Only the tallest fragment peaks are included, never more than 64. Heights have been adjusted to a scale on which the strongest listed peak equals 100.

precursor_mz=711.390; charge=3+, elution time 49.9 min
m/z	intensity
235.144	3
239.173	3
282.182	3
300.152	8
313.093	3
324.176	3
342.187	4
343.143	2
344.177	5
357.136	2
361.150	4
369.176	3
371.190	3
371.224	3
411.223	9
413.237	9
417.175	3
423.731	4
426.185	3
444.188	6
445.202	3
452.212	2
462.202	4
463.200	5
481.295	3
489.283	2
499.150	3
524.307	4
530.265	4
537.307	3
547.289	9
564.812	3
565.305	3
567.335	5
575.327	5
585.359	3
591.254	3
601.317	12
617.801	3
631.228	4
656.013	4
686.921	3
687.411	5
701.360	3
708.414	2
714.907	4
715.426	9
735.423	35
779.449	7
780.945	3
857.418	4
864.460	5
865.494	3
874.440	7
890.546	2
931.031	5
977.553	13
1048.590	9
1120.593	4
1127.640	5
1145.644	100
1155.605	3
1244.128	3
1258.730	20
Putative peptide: LC[+57.0215]STLEGIIPALEPAHALAR (confidence 99%)
Mods: carbamidomethylation on C2 | Theoretical neutral mass: 2131.1460 Da | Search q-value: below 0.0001 | Taxon: Caulobacter vibrioides | Measured neutral mass: 2131.148 Da | Order not shown by the fragments: L1-S3, G7-I8, P14-A15, H16-R20
Peaks accounted for:
  282.182 int(IPA)
  343.143 b3-H2O
  361.150 b3
  411.223 int(PALE)
  413.237 int(LEGI)
  423.731 y8-H2O++
  444.188 b4-H2O
  462.202 b4
  489.283 y9++
  564.812 y11-NH3++
  567.335 y5
  714.907 y14++
  735.423 y7
  779.449 y15++
  864.460 y8
  874.440 b8
  977.553 y9
  1048.590 y10
  1127.640 y11-H2O
  1145.644 y11
  1155.605 b11
  1258.730 y12

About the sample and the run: The analysed material came from Caulobacter vibrioides NA1000. The sample: strain: NA1000; medium: PYE. Proteins were proteolysed with trypsin. The mass spectrometer was timsTOF Pro.